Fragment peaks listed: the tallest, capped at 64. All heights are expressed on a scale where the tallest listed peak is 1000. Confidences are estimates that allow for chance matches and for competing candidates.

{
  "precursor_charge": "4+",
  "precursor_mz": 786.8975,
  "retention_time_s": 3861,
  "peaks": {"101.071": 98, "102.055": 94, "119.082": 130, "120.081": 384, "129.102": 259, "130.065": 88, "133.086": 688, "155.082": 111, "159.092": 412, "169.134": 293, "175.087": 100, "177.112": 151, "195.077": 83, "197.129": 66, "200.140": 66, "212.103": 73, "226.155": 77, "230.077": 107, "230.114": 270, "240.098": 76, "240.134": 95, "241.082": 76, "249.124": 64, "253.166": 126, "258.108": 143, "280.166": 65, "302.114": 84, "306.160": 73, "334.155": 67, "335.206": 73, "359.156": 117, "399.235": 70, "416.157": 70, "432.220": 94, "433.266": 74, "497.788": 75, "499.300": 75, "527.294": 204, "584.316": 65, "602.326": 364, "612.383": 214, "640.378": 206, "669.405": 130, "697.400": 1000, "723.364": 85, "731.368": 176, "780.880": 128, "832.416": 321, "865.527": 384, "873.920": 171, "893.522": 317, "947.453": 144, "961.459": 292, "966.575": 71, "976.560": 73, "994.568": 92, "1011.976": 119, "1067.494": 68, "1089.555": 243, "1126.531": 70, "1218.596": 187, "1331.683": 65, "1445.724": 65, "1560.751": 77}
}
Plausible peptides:
  LREQLGPVTQEFWDNLEKETEGLRQE - 0.99
Formula: C137H214N38O47 | Theoretical neutral mass: 3143.5524 Da | Error: +2.7 ppm | Source protein: Apolipoprotein A-I (APOA1, P02647) | Location: 84-109 | Taxon: Homo sapiens
Peak identities:
101.07 imm. Q
102.06 imm. E
120.08 imm. F
155.08 GP internal
159.09 imm. W
169.13 PV-CO internal
197.13 PV internal
212.10 TQ-H2O internal
230.08 DN internal
230.11 TQ internal
253.17 b(2)-NH3
258.11 y(2)-H2O
302.11 WD internal
306.16 FW-CO internal
334.16 FW internal
359.16 TQE internal
399.24 b(3)
416.16 WDN internal
432.22 y(3)
497.79 b(9) 2+
499.30 a(4)
527.29 b(4)
584.32 y(5)-H2O
602.33 y(5)
612.38 a(5)
640.38 b(5)
669.41 a(6)
697.40 b(6)
723.36 y(12) 2+
731.37 y(6)
780.88 y(13) 2+
832.42 y(7)
865.53 a(8)
873.92 y(14) 2+
893.52 b(8)
947.45 y(15) 2+
961.46 y(8)
966.58 a(9)
976.56 b(9)-H2O
994.57 b(9)
1011.98 y(16) 2+
1067.49 y(17)-NH3 2+
1089.56 y(9)
1126.53 y(18) 2+
1218.60 y(10)
1331.68 y(11)
1445.72 y(12)
1560.75 y(13)

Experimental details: The sample was taken from Homo sapiens. Sample details: material: plasma; extract: strong anion exchange eluate, 0.4 M NaCl, chondroitinase ABC; method: Q Exactive, HCD. These are HCD spectra.